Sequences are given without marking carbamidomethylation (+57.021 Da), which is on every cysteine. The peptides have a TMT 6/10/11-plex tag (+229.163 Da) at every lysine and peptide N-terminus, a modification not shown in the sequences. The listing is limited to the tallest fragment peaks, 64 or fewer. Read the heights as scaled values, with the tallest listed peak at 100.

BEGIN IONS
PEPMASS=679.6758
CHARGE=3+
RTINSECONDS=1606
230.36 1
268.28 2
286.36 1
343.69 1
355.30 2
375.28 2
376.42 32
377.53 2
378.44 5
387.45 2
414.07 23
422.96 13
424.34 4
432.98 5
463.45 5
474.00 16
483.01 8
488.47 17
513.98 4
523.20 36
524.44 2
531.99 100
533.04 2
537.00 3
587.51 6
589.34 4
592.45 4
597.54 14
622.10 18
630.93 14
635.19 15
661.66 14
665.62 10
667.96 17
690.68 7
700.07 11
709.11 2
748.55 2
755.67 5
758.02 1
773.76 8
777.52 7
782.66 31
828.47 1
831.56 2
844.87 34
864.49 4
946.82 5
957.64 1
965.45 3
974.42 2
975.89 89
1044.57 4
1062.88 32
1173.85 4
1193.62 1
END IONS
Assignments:
376.42 y_1
377.53 y_1 M+1
414.07 b_7-H2O 2+
422.96 b_7 2+
432.98 y_5 2+
483.01 y_7-H3PO4 2+
488.47 b_8 2+
531.99 y_7 2+
537.00 b_9 2+
587.51 b_10 2+
597.54 y_8 2+
622.10 b_11-H2O 2+
630.93 b_11 2+
665.62 b_12-H2O 2+
690.68 y_3
709.11 b_13-H3PO4 2+
755.67 b_6-H2O
773.76 b_6
777.52 y_4
782.66 b_14-H3PO4 2+
844.87 b_7
975.89 b_8
1062.88 y_7
1173.85 b_10
Ranked matches:
  LQSAGSAMPTSSS[Phospho]FK	more likely than not
  LQSAGSAMPTSS[Phospho]SFK	less likely
Species: Homo sapiens

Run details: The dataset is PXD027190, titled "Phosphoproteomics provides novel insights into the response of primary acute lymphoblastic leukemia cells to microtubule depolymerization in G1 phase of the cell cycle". The sample derives from Homo sapiens. Experimental condition: strain: ALL-5 primary acute lymphoblastic leukemia cells; material: cells (G1 phase, elutriated); health: acute lymphoblastic leukemia; medium: Iscove's Modified Dulbecco's Medium with supplements; extract: phosphopeptide enriched (TiO2 and Fe-NTA). Protease for the digest: trypsin. The data come from Orbitrap Fusion Lumos. Fragment tolerance: 0.5 m/z.